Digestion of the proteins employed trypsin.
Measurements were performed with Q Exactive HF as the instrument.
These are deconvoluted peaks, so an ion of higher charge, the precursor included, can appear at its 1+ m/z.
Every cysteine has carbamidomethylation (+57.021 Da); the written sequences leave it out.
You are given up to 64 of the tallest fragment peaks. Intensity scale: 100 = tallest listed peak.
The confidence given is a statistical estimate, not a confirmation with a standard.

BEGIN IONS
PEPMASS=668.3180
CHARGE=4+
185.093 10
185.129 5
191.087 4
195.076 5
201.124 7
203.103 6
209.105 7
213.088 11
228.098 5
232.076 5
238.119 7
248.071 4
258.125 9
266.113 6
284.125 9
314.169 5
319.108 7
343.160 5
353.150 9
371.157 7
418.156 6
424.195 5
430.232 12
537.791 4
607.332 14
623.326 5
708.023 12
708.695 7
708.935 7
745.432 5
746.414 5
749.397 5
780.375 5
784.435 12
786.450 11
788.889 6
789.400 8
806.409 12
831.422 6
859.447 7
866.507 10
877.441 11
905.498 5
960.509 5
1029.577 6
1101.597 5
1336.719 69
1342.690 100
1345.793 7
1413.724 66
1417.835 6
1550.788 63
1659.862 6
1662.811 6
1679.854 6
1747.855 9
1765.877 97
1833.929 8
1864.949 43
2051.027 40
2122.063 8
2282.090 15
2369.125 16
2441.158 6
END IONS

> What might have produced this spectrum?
{"ETASCAWVSQHAPGNPAALDEFRR": "high"}

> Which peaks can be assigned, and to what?
185.129: int. AL
203.103: a2
209.105: int. HA
213.088: b2-H2O
232.076: int. CA
248.071: int. SC
258.125: int. AW
284.125: b3-H2O
319.108: int. ASC
371.157: b4-H2O
418.156: int. CAW
424.195: int. SQHA
537.791: y9^2+
607.332: y4
623.326: y11^2+
708.023: y19^3+
1342.690: y12
1413.724: y13
1550.788: y14
1747.855: y16-H2O
1765.877: y16
1864.949: y17
2051.027: y18
2122.063: y19
2282.090: y20
2369.125: y21

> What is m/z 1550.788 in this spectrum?
m/z 1550.788 corresponds to y14, i.e. the last 14 residues (HAPGNPAALDEFRR), charge 1+.

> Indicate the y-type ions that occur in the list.
y4, y9, y11, y12, y13, y14, y16, y17, y18, y19, y20 and y21.

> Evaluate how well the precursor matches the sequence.
m/z (calc) = 668.3174; error = +0.9 ppm.

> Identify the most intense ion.
The peak at m/z 1342.690 is y12: the last 12 residues (PGNPAALDEFRR), charge 1+.